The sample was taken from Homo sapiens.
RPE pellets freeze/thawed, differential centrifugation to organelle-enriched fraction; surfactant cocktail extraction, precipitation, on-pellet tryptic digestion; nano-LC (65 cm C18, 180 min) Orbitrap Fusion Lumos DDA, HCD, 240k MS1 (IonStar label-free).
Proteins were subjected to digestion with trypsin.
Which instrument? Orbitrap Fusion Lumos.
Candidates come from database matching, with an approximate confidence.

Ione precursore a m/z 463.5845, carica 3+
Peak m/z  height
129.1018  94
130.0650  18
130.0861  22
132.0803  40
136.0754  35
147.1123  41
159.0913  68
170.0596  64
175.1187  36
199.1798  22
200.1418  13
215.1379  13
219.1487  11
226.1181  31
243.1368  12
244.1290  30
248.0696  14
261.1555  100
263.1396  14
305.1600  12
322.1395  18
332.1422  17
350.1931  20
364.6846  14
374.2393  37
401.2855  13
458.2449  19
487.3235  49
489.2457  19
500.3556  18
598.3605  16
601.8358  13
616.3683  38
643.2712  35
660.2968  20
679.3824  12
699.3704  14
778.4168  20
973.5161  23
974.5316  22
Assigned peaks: 129.1018 is y1-H2O | 130.0861 is y1-NH3 | 147.1123 is y1 | 159.0913 is immonium W | 244.1290 is y2-NH3 | 261.1555 is y2 | 322.1395 is b5-NH3²⁺ | 374.2393 is y3 | 487.3235 is y4 | 598.3605 is y5-H2O | 601.8358 is y10²⁺ | 616.3683 is y5 | 643.2712 is b5-NH3 | 660.2968 is b5 | 973.5161 is y8
ID: WTKEDLELINK - 0.99
Calculated monoisotopic mass: 1387.7347 Da
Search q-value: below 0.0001
Organism: Homo sapiens
Neutral mass: 1387.732 Da
Stretches of unproven order: T2-K3, E4-D5